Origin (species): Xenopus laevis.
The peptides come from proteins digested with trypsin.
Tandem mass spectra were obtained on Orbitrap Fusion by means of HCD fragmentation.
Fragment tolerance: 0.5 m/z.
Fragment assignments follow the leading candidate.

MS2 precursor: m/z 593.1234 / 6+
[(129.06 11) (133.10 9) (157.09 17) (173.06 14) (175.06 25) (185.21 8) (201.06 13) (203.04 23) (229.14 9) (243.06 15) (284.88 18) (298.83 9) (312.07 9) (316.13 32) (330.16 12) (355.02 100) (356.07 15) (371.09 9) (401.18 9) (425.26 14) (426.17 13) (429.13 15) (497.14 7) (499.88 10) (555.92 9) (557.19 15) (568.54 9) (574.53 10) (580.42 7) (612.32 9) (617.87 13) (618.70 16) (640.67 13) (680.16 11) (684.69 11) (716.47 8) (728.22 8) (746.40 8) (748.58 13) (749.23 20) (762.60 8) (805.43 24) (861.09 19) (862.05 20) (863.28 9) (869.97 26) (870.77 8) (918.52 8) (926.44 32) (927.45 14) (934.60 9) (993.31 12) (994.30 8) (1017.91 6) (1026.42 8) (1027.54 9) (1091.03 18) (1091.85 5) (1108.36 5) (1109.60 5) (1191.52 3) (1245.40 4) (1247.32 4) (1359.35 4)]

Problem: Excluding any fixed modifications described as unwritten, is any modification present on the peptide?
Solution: No reportable modification.

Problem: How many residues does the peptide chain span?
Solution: Number of residues: 31.

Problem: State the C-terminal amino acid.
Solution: Arginine, i.e. R.

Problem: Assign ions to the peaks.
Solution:
157.09	y1-H2O+
175.06	y1+
185.21	b2-H2O+
203.04	b2+
316.13	b3+
401.18	a4+
425.26	y3+
429.13	b4+
497.14	y8++
557.19	b5+
684.69	y17+++
728.22	b7-NH3+
805.43	y6+
869.97	y14++
926.44	y15++
993.31	y8+
994.30	y8+ isotope
1026.42	y17++
1091.03	y18++
1108.36	y9+
1245.40	y10+
1359.35	y11+

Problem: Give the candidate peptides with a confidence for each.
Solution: MALIQMGSVEEAIESLIELHNHDMGENHHLR (very strong)

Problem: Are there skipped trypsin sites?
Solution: No missed sites.

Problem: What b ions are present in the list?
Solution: b2, b3, b4 and b5.

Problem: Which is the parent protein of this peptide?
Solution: Polypyrimidine tract-binding protein 1 (ptbp1.S, A0A8J0TSL9), residues 515 to 545 (shared; other genes: 3).